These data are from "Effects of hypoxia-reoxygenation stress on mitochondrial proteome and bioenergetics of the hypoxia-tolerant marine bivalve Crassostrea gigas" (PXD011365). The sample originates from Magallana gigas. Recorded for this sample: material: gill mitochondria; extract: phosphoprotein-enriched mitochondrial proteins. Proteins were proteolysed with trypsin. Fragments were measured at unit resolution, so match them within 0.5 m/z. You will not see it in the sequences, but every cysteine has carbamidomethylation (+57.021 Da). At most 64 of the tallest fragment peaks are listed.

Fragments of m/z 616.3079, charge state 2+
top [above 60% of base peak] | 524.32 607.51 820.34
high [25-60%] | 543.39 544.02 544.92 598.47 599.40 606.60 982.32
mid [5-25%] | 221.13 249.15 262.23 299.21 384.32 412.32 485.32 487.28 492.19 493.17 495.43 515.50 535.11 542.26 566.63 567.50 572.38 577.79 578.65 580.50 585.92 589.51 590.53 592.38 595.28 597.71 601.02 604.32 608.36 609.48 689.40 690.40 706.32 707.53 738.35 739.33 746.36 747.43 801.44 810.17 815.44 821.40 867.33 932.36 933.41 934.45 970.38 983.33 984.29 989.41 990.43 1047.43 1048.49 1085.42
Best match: ALNINNGCLDK
Assignment confidence: firm
Mods: only the fixed ones | Calculated monoisotopic mass: 1230.6027 Da | Error: -1.2 ppm | Explained intensity: 36% | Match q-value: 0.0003 | Protein: Tetraspanin (A0A8W8NIE7) | Observed mass: 1230.601 Da | Order not shown by the fragments: A1-L2, C8-L9
Peak labels: 607.51 precursor-H2O++; 820.34 y7+; 524.32 y9++; 1047.43 y9+; 592.38 y5+; 933.41 y8+; 821.40 y7+ iso1; 299.21 b3+; 706.32 y6+; 262.23 y2+; 384.32 a4+; 1085.42 b10+; 412.32 b4+; 934.45 y8+ iso1; 970.38 b9+; 1048.49 y9+ iso1; 535.11 y4+